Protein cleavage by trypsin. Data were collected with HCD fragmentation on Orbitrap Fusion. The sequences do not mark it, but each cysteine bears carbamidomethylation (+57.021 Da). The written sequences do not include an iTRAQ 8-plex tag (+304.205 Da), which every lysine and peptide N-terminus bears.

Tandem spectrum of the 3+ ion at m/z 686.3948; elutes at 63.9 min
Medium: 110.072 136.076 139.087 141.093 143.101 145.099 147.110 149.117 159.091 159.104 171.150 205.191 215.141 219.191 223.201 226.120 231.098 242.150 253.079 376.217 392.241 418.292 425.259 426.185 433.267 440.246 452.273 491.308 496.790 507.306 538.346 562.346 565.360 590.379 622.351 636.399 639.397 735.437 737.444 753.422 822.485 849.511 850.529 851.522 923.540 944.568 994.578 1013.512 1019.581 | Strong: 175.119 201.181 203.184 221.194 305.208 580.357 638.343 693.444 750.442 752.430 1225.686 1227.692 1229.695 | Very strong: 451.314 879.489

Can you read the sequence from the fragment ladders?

The precursor m/z of 686.3948 at charge 3+ translates to a neutral mass of 2056.163 Da.

The y-ion series, read from the C-terminus, with a start of 19.018 (water plus a proton):
y1 451.314: +432.296 = K(+304.21)
y2 580.357: +129.043 = E
y3 693.444: +113.087 = L/I
y4 822.485: +129.041 = E
y5 923.540: +101.055 = T
y6 994.578: +71.038 = A
From the last y ion up to MH+: 1062.59 = a gap, not read here

Starting from a proton (1.007), the b series reads from the N-terminus:
b1 392.241: +391.234 = S with the terminal +304.21
b2 491.308: +99.067 = V
b3 638.343: +147.035 = M(+15.99)
b5 879.489: +241.146 = perhaps L/I + Q (order unknown)

Joining the ladders at b 879.489 and y 994.578: 184.11 = perhaps A + L/I (order unknown)

Sequence with mass gaps: SVM[Oxidation][241.146 Da][184.11 Da]ATELEK. Leu and Ile weigh the same, so both are written L.

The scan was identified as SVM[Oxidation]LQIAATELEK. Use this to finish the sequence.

- LQ: calculated 241.143, observed 241.146
- IA: calculated 184.121, observed 184.11
The whole peptide comes to 2056.170 Da, against 2056.163 measured.

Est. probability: 0.99
Labelled peaks: 392.241 b1 | 451.314 y1 | 491.308 b2 | 562.346 y2-H2O | 580.357 y2 | 638.343 b3 | 693.444 y3 | 822.485 y4 | 879.489 b5 | 923.540 y5 | 994.578 y6